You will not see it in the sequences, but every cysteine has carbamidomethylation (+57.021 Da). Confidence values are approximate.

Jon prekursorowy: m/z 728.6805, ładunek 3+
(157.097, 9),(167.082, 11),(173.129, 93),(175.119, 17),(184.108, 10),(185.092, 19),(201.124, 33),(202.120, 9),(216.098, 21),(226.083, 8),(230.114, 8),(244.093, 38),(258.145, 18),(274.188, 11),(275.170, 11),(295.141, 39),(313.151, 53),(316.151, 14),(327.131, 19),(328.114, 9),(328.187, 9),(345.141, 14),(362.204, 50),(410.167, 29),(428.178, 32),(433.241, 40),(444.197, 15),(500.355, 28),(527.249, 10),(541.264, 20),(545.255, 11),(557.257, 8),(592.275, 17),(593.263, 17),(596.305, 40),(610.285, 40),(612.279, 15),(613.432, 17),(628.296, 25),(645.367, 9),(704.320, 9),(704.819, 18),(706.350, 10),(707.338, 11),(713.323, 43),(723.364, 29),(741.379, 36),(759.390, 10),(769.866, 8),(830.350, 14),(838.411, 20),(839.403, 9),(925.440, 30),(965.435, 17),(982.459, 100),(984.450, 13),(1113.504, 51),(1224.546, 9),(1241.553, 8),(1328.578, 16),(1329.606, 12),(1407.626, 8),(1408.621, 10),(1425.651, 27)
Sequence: SIDQTTIPSQMGSNQYASQK
Reliability: very high
Mods: none; Cleavage: one end was not made by the enzyme; Residues the ladder does not order: S1-I2, Q4-T5, N14-Q15, Q19-K20
Assignments:
ion	m/z
y2	275.170
y3	362.204
y4	433.241
y5	596.305
y7	838.411
y8	925.440
y9	982.459
y10	1113.504
y10++	557.257
y11	1241.553
y12	1328.578
y13	1425.651
y13++	713.323
y14++	769.866
b2	201.124
b3	316.151
b5	545.255
b7	759.390
y2-NH3	258.145
y6-H2O	706.350
y6-NH3	707.338
y9-NH3	965.435
y11-NH3	1224.546
y11-H2O++	612.279
y13-H2O	1407.626
y13-NH3	1408.621
y13-H2O++	704.320
y13-NH3++	704.819
b5-H2O	527.249
b6-H2O	628.296
b7-H2O	741.379
b8-NH3	839.403
b13-NH3	1329.606
a2	173.129
int PS-CO	157.097
int PS-H2O	167.082
int PS	185.092
int QT-CO	202.120
int SQ	216.098
int QT	230.114
int DQ	244.093
int PSQ-H2O	295.141
int PSQ	313.151
int DQT-H2O	327.131
int DQT	345.141

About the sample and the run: The peptides result from digestion with trypsin. Peptides were fragmented with HCD.